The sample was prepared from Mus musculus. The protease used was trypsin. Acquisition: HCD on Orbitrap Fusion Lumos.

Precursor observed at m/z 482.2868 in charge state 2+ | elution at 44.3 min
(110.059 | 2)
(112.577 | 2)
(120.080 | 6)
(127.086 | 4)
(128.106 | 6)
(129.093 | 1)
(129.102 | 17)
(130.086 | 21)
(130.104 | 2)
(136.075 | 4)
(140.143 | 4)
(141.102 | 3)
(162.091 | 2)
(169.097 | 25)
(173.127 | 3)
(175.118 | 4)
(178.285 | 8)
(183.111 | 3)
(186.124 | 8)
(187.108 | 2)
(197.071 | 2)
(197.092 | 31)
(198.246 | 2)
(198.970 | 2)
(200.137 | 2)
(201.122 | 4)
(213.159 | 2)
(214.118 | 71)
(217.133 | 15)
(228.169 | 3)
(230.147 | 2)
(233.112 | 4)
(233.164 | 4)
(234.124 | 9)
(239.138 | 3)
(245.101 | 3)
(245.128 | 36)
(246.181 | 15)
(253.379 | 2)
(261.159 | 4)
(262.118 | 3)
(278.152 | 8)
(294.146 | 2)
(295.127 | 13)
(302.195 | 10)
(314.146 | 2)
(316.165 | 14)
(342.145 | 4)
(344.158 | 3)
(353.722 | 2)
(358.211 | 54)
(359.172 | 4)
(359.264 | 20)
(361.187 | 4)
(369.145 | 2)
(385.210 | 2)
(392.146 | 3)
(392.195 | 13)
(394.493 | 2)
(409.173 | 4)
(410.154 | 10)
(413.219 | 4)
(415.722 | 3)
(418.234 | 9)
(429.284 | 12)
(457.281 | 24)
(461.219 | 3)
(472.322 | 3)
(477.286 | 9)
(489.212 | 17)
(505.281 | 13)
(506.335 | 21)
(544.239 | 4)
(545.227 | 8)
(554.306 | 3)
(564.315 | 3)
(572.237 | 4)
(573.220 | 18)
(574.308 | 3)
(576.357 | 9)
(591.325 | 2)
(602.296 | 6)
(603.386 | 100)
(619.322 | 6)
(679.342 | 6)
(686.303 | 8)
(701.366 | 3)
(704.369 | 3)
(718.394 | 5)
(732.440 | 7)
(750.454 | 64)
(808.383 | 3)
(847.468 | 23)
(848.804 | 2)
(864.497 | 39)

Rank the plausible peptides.
VNFPFLVK
Estimated probability: 99%

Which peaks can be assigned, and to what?
ion	m/z
y5	603.386
b2	214.118
y6	750.454
int. PFL	358.211
y7	864.497
int. FP	245.128
b2-NH3	197.092
int. PFLV	457.281
y7-NH3	847.468
y4	506.335
y1-NH3	130.086
y3	359.264
y1-H2O	129.102
y2	246.181
int. FP-CO	217.133
int. FPF	392.195
int. FPFL	505.281
y5^2+	302.195
int. NF-CO	234.124
a2	186.124
immonium F	120.080
b6	718.394
b3	361.187
int. FL	261.159
int. FL-CO	233.164
int. NFP	359.172
b6-NH3	701.366
int. NF	262.118
y2-H2O	228.169
b3-NH3	344.158
int. LV	213.159
y1-H2O isotope	130.104

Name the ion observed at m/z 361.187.
The signal at m/z 361.187 is annotated b3: the first 3 residues (VNF), charge 1+.